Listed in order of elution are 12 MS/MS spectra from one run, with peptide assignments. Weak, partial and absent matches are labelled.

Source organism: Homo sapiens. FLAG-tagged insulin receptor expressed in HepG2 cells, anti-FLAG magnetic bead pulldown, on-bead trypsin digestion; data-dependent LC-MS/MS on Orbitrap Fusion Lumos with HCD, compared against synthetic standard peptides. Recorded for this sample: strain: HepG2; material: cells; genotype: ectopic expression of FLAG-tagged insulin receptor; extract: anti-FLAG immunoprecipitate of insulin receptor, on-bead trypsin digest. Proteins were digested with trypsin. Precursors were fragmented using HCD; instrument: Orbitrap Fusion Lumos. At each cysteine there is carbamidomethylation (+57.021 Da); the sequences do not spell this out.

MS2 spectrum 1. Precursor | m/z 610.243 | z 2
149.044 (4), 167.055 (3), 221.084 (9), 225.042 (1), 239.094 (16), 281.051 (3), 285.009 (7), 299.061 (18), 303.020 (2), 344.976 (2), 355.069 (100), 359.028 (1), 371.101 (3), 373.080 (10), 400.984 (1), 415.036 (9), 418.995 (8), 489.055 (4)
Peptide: HM[+15.9949]EDYHTDR 0.60
What each peak is: -

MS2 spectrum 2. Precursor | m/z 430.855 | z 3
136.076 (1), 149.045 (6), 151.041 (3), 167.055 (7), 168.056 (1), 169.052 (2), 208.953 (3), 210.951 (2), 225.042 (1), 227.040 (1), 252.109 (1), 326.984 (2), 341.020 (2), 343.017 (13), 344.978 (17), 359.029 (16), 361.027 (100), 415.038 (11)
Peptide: KDQEDDEQQR 0.60
What each peak is: -

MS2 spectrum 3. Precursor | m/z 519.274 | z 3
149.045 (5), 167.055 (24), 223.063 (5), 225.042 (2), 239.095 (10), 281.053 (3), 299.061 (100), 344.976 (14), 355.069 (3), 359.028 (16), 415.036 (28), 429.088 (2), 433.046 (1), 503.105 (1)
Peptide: TSGIEQLEKNPSPR 0.60
What each peak is: -

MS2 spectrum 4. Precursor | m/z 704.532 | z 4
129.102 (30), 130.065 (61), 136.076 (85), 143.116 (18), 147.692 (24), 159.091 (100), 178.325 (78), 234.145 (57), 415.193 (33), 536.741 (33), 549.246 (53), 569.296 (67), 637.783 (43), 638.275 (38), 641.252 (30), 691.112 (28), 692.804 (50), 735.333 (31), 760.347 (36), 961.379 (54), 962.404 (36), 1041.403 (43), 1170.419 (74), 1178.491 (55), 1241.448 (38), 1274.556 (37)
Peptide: FRQHMENEMAHYACDCWDAESK 0.90
Modifications: only the fixed ones
Elemental formula: C117H167N35O39S4
Protein's organism: Homo sapiens
What each peak is:
129.102 30 y1-H2O
130.065 61 unknown
136.076 85 imm(Y)
143.116 18 unknown
147.692 24 unknown
159.091 100 imm(W)
178.325 78 unknown
234.145 57 y2
415.193 33 b6^2+
536.741 33 b8^2+
549.246 53 y5
569.296 67 b4
637.783 43 b10^2+
638.275 38 unknown
641.252 30 unknown
691.112 28 unknown
692.804 50 unknown
735.333 31 y6
760.347 36 unknown
961.379 54 unknown
962.404 36 unknown
1041.403 43 unknown
1170.419 74 y9
1178.491 55 unknown
1241.448 38 y10
1274.556 37 b10

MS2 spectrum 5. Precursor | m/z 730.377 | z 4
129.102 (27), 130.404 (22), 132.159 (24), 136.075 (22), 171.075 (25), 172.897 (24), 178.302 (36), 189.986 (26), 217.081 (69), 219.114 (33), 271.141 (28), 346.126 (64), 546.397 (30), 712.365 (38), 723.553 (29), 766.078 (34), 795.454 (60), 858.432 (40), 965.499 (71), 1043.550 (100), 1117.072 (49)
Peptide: TDEIGVAFGVTIDFDTVNKTPHTATLR 0.90
Modifications: none
Elemental formula: C129H204N34O43
Protein's organism: Homo sapiens
What each peak is:
129.102 27 unknown
130.404 22 unknown
132.159 24 unknown
136.075 22 unknown
171.075 25 unknown
172.897 24 unknown
178.302 36 unknown
189.986 26 unknown
217.081 69 b2
219.114 33 internal-AF
271.141 28 unknown
346.126 64 b3
546.397 30 unknown
712.365 38 unknown
723.553 29 unknown
766.078 34 unknown
795.454 60 y7
858.432 40 y15^2+
965.499 71 y17^2+
1043.550 100 y19^2+
1117.072 49 y20^2+

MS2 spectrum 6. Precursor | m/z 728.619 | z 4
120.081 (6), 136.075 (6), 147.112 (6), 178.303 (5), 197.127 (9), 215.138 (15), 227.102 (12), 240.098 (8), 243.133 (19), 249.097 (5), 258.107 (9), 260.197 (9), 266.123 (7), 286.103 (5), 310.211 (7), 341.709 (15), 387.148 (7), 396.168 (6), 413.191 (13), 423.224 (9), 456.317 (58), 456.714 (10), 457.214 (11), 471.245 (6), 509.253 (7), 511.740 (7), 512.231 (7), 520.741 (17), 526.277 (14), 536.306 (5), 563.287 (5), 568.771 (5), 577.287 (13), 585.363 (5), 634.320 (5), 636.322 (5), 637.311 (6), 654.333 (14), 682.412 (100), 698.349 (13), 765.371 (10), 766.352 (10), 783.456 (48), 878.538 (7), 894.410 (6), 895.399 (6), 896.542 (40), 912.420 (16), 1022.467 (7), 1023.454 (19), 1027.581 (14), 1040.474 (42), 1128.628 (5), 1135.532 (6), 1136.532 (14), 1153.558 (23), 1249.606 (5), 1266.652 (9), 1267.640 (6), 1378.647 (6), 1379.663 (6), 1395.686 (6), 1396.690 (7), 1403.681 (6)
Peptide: QHFIQEEQILEIDCTMLTPEPVLK 0.99
Modifications: only the fixed ones
Elemental formula: C129H207N31O41S2
Protein's organism: Homo sapiens
What each peak is:
120.081 6 imm(F)
136.075 6 unknown
147.112 6 y1
178.303 5 unknown
197.127 9 internal-PV
215.138 15 internal-LT
227.102 12 internal-PE
240.098 8 internal-QE-H2O
243.133 19 internal-LE
249.097 5 b2-NH3
258.107 9 internal-QE
260.197 9 y2
266.123 7 b2
286.103 5 unknown
310.211 7 internal-PVL
341.709 15 y6^2+
387.148 7 internal-QEE
396.168 6 b3-NH3
413.191 13 b3
423.224 9 internal-PEPV
456.317 58 y4
456.714 10 b7^2+
457.214 11 b7^2+ 13C
471.245 6 internal-LEID
509.253 7 b4-NH3
511.740 7 b8-H2O^2+
512.231 7 b8-NH3^2+
520.741 17 b8^2+
526.277 14 b4
536.306 5 internal-PEPVL
563.287 5 unknown
568.771 5 b9-NH3^2+
577.287 13 b9^2+
585.363 5 y5
634.320 5 unknown
636.322 5 b5-H2O
637.311 6 b5-NH3
654.333 14 b5
682.412 100 y6
698.349 13 b11^2+
765.371 10 b6-H2O
766.352 10 b6-NH3
783.456 48 y7
878.538 7 y8-H2O
894.410 6 b7-H2O
895.399 6 b7-NH3
896.542 40 y8
912.420 16 b7
1022.467 7 b8-H2O
1023.454 19 b8-NH3
1027.581 14 y9
1040.474 42 b8
1128.628 5 y10
1135.532 6 unknown
1136.532 14 b9-NH3
1153.558 23 b9
1249.606 5 b10-NH3
1266.652 9 b10
1267.640 6 unknown
1378.647 6 b11-NH3
1379.663 6 unknown
1395.686 6 b11
1396.690 7 b11 13C
1403.681 6 y12

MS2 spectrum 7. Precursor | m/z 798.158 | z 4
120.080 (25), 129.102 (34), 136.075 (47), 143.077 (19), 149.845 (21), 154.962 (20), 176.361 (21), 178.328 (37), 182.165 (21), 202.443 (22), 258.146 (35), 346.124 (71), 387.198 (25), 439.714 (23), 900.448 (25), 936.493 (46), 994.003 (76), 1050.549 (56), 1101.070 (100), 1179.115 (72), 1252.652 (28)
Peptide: TDEIGVAFGVTIDFDTVNKTPHTATLRDR 0.90
Modifications: none
Elemental formula: C139H221N39O47
Protein's organism: Homo sapiens
What each peak is:
120.080 25 imm(F)
129.102 34 unknown
136.075 47 unknown
143.077 19 unknown
149.845 21 unknown
154.962 20 unknown
176.361 21 unknown
178.328 37 unknown
182.165 21 unknown
202.443 22 unknown
258.146 35 internal-GVT
346.124 71 b3
387.198 25 unknown
439.714 23 unknown
900.448 25 unknown
936.493 46 y16^2+
994.003 76 y17^2+
1050.549 56 y18^2+
1101.070 100 y19^2+
1179.115 72 y21^2+
1252.652 28 y22^2+

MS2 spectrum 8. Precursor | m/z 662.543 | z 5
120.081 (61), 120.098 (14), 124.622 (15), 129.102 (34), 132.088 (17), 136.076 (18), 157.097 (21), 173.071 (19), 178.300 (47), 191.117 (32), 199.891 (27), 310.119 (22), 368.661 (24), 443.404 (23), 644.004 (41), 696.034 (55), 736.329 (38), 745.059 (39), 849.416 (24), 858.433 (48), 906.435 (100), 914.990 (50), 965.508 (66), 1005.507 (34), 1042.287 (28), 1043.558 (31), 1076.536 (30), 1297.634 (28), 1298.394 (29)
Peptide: YARTDEIGVAFGVTIDFDTVNKTPHTATLR 0.90
Modifications: none
Elemental formula: C147H230N40O47
Protein's organism: Homo sapiens
What each peak is:
120.081 61 imm(F)
120.098 14 unknown
124.622 15 unknown
129.102 34 internal-GV-CO
132.088 17 unknown
136.076 18 imm(Y)
157.097 21 internal-GV
173.071 19 unknown
178.300 47 unknown
191.117 32 unknown
199.891 27 unknown
310.119 22 unknown
368.661 24 b6^2+
443.404 23 unknown
644.004 41 y17^3+
696.034 55 y19^3+
736.329 38 b6
745.059 39 y20^3+
849.416 24 b7
858.433 48 y15^2+
906.435 100 b8
914.990 50 y16^2+
965.508 66 y17^2+
1005.507 34 b9
1042.287 28 unknown
1043.558 31 y19^2+
1076.536 30 b10
1297.634 28 b24-NH3^2+
1298.394 29 unknown

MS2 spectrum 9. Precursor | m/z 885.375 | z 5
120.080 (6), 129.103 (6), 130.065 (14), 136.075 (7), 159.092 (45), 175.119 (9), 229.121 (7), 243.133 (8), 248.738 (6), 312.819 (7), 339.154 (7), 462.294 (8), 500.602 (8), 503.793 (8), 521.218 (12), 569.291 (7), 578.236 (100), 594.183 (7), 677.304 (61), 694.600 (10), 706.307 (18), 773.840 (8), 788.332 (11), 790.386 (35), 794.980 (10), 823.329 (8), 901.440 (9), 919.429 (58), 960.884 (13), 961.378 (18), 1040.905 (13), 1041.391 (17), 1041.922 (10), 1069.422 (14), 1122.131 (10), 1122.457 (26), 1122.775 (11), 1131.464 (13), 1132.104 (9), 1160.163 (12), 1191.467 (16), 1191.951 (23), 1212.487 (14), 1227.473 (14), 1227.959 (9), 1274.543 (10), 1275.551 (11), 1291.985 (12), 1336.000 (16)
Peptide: FRQHMENEMAHYACDCWDAESKTSYGWIEIVGCADR 0.90
Modifications: only the fixed ones
Elemental formula: C188H272N54O61S5
Protein's organism: Homo sapiens
What each peak is:
120.080 6 imm(F)
129.103 6 unknown
130.065 14 unknown
136.075 7 imm(Y)
159.092 45 imm(W)
175.119 9 y1
229.121 7 unknown
243.133 8 internal-IE
248.738 6 unknown
312.819 7 unknown
339.154 7 y6^2+
462.294 8 unknown
500.602 8 unknown
503.793 8 unknown
521.218 12 y4
569.291 7 b4
578.236 100 y5
594.183 7 unknown
677.304 61 y6
694.600 10 unknown
706.307 18 b11^2+
773.840 8 unknown
788.332 11 unknown
790.386 35 y7
794.980 10 unknown
823.329 8 unknown
901.440 9 unknown
919.429 58 y8
960.884 13 b15^2+
961.378 18 b15^2+ 13C
1040.905 13 b16^2+
1041.391 17 unknown
1041.922 10 unknown
1069.422 14 unknown
1122.131 10 unknown
1122.457 26 unknown
1122.775 11 unknown
1131.464 13 unknown
1132.104 9 unknown
1160.163 12 unknown
1191.467 16 b18^2+
1191.951 23 unknown
1212.487 14 unknown
1227.473 14 unknown
1227.959 9 unknown
1274.543 10 b10
1275.551 11 b10 13C
1291.985 12 unknown
1336.000 16 unknown

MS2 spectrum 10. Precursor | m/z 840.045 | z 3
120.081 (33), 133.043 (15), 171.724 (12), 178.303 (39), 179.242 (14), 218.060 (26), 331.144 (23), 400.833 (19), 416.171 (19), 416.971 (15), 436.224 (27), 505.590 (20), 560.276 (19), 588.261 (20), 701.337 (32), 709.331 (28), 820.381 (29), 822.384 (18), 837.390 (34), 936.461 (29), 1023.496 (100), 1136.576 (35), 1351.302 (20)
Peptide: CGIWALFGSDDCLSVQCLSAMK 0.90
Modifications: only the fixed ones
Elemental formula: C107H168N28O34S4
Protein's organism: Homo sapiens
What each peak is:
120.081 33 imm(F)
133.043 15 a1
171.724 12 unknown
178.303 39 unknown
179.242 14 unknown
218.060 26 b2
331.144 23 b3
400.833 19 unknown
416.171 19 unknown
416.971 15 unknown
436.224 27 y4
505.590 20 unknown
560.276 19 y10-NH3^2+
588.261 20 b5
701.337 32 b6
709.331 28 y6
820.381 29 y7-NH3
822.384 18 unknown
837.390 34 y7
936.461 29 y8
1023.496 100 y9
1136.576 35 y10
1351.302 20 unknown

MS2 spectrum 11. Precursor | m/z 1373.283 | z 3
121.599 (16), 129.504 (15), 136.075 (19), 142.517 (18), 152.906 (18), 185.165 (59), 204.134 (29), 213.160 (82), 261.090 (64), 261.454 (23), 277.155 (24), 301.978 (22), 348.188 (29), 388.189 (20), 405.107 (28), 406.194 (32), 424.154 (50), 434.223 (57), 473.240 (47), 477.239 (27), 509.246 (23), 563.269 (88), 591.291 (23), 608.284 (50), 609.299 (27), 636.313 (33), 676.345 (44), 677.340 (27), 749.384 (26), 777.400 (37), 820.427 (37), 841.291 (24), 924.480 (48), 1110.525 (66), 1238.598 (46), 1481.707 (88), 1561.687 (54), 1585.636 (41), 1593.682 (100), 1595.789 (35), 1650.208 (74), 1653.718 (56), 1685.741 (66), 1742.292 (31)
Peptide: LVMEYLAICDECYITEMEM[+15.9949]LLNEKGEFTIETEGK 0.45; or LVMEYLAICDECYITEM[+15.9949]EMLLNEKGEFTIETEGK 0.45
Positional isomers that this scan does not fully resolve.
Protein's organism: Homo sapiens
What each peak is under the best match:
121.599 16 unknown
129.504 15 unknown
136.075 19 imm(Y)
142.517 18 unknown
152.906 18 unknown
185.165 59 a2
204.134 29 y2
213.160 82 b2
261.090 64 internal-ME
261.454 23 unknown
277.155 24 internal-YL
301.978 22 unknown
348.188 29 unknown
388.189 20 internal-EYL-H2O
405.107 28 internal-CDE
406.194 32 internal-EYL
424.154 50 internal-MEY
434.223 57 y4
473.240 47 b4
477.239 27 unknown
509.246 23 unknown
563.269 88 y5
591.291 23 unknown
608.284 50 unknown
609.299 27 unknown
636.313 33 b5
676.345 44 y6
677.340 27 unknown
749.384 26 b6
777.400 37 y7
820.427 37 b7
841.291 24 unknown
924.480 48 y8
1110.525 66 y10
1238.598 46 unknown
1481.707 88 y13
1561.687 54 unknown
1585.636 41 unknown
1593.682 100 unknown
1595.789 35 unknown
1650.208 74 unknown
1653.718 56 unknown
1685.741 66 unknown
1742.292 31 unknown

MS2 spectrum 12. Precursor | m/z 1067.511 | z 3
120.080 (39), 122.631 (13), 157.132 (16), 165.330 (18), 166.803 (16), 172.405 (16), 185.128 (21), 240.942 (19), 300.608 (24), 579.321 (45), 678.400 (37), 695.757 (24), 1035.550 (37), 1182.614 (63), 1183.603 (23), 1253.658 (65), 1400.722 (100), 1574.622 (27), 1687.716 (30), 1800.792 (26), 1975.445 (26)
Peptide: ALEENEISEHCFDLIFAFDEIVALGYR 0.90
Modifications: only the fixed ones
Elemental formula: C145H214N34O46S
Protein's organism: Homo sapiens
What each peak is:
120.080 39 imm(F)
122.631 13 unknown
157.132 16 a2
165.330 18 unknown
166.803 16 unknown
172.405 16 unknown
185.128 21 b2
240.942 19 unknown
300.608 24 unknown
579.321 45 y5
678.400 37 y6
695.757 24 unknown
1035.550 37 y9
1182.614 63 y10
1183.603 23 unknown
1253.658 65 y11
1400.722 100 y12
1574.622 27 b13
1687.716 30 b14
1800.792 26 b15
1975.445 26 unknown